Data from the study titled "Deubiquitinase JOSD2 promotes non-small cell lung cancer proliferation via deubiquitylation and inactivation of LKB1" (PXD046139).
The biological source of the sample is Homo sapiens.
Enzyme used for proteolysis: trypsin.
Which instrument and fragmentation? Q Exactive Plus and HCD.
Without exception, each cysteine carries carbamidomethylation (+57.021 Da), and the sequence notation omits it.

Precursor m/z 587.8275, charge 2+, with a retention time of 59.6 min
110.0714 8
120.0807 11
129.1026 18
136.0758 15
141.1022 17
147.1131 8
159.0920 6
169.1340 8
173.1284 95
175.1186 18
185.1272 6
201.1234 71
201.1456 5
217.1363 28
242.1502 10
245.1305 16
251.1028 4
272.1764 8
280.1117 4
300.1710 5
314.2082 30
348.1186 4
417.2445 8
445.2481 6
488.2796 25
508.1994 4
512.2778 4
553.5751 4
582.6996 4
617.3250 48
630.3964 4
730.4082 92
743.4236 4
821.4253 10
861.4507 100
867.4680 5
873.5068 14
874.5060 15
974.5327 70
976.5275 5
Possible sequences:
- SIIMLEALER | 99%
Modified residues: none
Chemical formula: C51H91N13O16S
Calculated monoisotopic mass: 1173.6427 Da
Precursor mass error: -2.0 ppm
Explained intensity: 75%
Backbone bonds with an ion: 7 of 9
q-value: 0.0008
Neutral mass: 1173.640 Da
Termini: one end was not made by the enzyme
Residues whose order the peaks leave open: S1-I2, L8-E9
Peak annotations: y1 +R 175.1186; y3 +LE 417.2445; y4 +A 488.2796; y5 +E 617.3250; y6 +L 730.4082; y7 +M 861.4507; y8 +I 974.5327; b2 +SI 201.1234; b3 +I 314.2082; b4 +M 445.2481; a2 173.1284; internal AL 185.1272; internal IM-CO 217.1363; internal IM 245.1305